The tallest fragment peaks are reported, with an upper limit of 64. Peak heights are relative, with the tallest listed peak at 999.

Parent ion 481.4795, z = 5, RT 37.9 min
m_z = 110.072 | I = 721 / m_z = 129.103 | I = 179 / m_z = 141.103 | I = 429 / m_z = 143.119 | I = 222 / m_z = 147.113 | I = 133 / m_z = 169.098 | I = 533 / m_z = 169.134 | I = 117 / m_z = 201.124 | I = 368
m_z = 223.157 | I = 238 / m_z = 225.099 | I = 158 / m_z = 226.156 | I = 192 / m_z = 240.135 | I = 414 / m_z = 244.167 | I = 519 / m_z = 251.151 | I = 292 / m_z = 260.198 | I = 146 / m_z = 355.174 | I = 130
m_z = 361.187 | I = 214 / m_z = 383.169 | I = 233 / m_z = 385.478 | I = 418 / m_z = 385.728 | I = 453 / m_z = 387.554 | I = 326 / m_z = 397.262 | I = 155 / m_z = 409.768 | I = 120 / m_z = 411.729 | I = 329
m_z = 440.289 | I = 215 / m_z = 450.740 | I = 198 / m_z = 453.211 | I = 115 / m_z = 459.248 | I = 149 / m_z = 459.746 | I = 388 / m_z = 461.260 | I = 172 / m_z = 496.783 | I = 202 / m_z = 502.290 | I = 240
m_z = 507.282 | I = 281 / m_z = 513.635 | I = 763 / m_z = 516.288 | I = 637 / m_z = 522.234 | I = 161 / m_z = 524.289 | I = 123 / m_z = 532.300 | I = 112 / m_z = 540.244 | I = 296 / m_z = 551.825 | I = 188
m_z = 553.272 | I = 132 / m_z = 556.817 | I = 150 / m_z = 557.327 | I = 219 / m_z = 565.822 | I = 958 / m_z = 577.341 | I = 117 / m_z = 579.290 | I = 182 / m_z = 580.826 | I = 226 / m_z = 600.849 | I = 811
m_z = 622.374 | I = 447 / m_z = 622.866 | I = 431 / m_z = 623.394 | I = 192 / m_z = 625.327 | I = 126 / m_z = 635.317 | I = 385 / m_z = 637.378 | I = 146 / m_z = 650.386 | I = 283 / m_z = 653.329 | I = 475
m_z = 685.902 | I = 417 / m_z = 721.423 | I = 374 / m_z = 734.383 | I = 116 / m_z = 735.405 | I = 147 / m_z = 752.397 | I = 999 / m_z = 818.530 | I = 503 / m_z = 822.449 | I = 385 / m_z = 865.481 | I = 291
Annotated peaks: imm(H) = 110.07, y1-H2O = 129.10, y1 = 147.11, a2 = 201.12, int(PAA) = 240.14, y2 = 260.20, int(SSAH) = 383.17, y3 = 397.26, y7²⁺ = 409.77, b4 = 453.21, y15³⁺ = 513.64, b5-H2O = 522.23, b5 = 540.24, y10²⁺ = 557.33, y11²⁺ = 600.85, b6-H2O = 635.32, y12²⁺ = 650.39, b6 = 653.33, y13²⁺ = 685.90, y14²⁺ = 721.42, b7-H2O = 734.38, b7 = 752.40, y7 = 818.53, b8 = 865.48
Interpretation: DISHSIVLPAAVSSAHPVPKHIK (99%)
Chemical formula: C109H179N31O30; Monoisotopic mass: 2402.3434 Da; Share of listed intensity explained: 44%; Bond coverage: 14 of 22; From protein: Methionine aminopeptidase 1D, mitochondrial (METAP1D, Q6UB28); Position in protein: 47-69; Protein's organism: Homo sapiens; Measured neutral mass: 2402.361 Da; Stretches of unproven order: D1-H4, S14-H16, P17-K20

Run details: Species of origin: Homo sapiens. The digestion used trypsin. Ions fragmented via HCD.